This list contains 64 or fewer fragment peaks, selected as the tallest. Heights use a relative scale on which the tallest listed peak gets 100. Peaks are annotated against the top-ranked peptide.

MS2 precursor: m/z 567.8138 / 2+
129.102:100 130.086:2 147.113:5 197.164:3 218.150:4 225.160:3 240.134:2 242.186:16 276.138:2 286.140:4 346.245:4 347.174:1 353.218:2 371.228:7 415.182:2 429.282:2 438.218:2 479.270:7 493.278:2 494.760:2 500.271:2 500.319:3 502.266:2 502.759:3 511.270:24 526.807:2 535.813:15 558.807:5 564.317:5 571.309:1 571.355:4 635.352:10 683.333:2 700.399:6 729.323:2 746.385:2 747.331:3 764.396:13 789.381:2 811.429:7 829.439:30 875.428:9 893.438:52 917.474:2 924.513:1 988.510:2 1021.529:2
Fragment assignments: 147.113: y(1); 218.150: y(2); 346.245: y(3); 493.278: y(4); 564.317: y(5); 635.352: y(6); 764.396: y(7); 893.438: y(8); 1021.529: y(9); 511.270: y(9)²⁺; 242.186: b(2); 371.228: b(3); 500.271: b(4); 571.309: b(5); 789.381: b(7); 917.474: b(8); 988.510: b(9); 494.760: b(9)²⁺; 129.102: y(1)-H2O; 130.086: y(1)-NH3; 429.282: y(4)-CH4SO; 500.319: y(5)-CH4SO; 571.355: y(6)-CH4SO; 700.399: y(7)-CH4SO; 746.385: y(7)-H2O; 829.439: y(8)-CH4SO; 875.428: y(8)-H2O; 438.218: y(8)-H2O²⁺; 479.270: y(9)-CH4SO²⁺; 502.266: y(9)-H2O²⁺; 502.759: y(9)-NH3²⁺; 225.160: b(2)-NH3; 353.218: b(3)-H2O; 924.513: b(9)-CH4SO; 535.813: precursor-CH4SO²⁺; 558.807: precursor-H2O²⁺; 276.138: M[Oxidation]K internal; 347.174: AM[Oxidation]K internal
Top candidate: LKEEAAM[Oxidation]KAK
How sure: confident, 99%
PTMs: oxidation on M7; Monoisotopic mass: 1133.6114 Da; Protein match: Protein FAM162A (FAM162A, Q96A26); Position in protein: 143-152; Protein's organism: Homo sapiens

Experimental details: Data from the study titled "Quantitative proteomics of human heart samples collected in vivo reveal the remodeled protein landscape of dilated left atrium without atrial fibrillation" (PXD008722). The sample analysed here came from Homo sapiens. Cleavage enzyme: trypsin. How were the spectra acquired? On Q Exactive, using HCD.